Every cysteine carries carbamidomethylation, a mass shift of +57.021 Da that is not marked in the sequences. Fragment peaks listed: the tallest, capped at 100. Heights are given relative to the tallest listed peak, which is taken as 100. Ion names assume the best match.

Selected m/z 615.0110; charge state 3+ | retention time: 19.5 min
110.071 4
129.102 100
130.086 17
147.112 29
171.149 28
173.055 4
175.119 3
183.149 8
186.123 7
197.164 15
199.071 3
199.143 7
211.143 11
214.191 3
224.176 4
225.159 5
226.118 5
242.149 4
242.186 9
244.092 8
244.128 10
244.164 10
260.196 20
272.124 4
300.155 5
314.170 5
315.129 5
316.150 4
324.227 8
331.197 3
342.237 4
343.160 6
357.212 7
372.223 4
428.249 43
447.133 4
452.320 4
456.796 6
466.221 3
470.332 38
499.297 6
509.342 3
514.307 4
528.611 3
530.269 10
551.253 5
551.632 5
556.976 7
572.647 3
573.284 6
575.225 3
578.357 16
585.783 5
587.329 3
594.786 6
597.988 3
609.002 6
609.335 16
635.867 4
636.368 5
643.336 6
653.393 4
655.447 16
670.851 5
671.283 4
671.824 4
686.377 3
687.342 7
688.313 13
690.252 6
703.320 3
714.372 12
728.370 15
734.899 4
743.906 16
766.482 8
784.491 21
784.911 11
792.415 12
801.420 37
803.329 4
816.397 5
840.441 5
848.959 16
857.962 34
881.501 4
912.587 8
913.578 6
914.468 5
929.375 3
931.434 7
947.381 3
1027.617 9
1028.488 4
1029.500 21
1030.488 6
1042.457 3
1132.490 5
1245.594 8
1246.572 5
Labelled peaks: 147.11 y1 +K, 260.20 y2 +L, 470.33 y4 +PL, 655.45 y6 +GK, 784.49 y7 +E, 912.59 y8 +K, 456.80 y8 2+, 1027.62 y9 +D, 514.31 y9 2+, 578.36 y10 2+ +K, 635.87 y11 2+ +D, 743.91 y13 2+ +SE, 801.42 y14 2+ +D, 857.96 y15 2+ +L, 242.19 b2 +KL, 357.21 b3 +D, 573.28 b5 +SE, 688.31 b6 +D, 931.43 b8 +KD, 466.22 b8 2+, 530.27 b9 2+ +K, 594.79 b10 2+ +E, 1245.59 b11 +G, 687.34 b12 2+ +K, 792.42 b14 2+ +PL, 848.96 b15 2+ +L, 129.10 y1-H2O, 130.09 y1-NH3, 452.32 y4-H2O, 766.48 y7-H2O, 734.90 y13-H2O 2+, 224.18 b2-H2O, 225.16 b2-NH3, 671.28 b6-NH3, 585.78 b10-H2O 2+, 840.44 b15-NH3 2+, 214.19 a2, 609.00 precursor-H2O 3+, 609.34 precursor-NH3 3+, 183.15 internal-PL-CO, 186.12 internal-GK, 211.14 internal-PL, 244.13 internal-DK, 316.15 internal-LDS, 324.23 internal-PLL, 372.22 internal-KDK, 447.13 internal-DSED, 636.37 y11 2+ iso1
Possible sequences:
#1 KLDSEDKDKEGKPLLK, probability 99%
PTMs: none; Calculated mass: 1842.0098 Da; Matched intensity: 63%; Protein match: Elongation factor 2 (EEF2, P13639); Protein positions: 322-337

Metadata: The biological source of the sample is Homo sapiens. Experimental condition: clinical group: histologically normal; time: adult; material: B cells; extract: basic reversed-phase peptide fractionation; method: basic reversed-phase fractionation, LTQ Orbitrap Elite; fraction: 17. Ion dissociation was performed by HCD.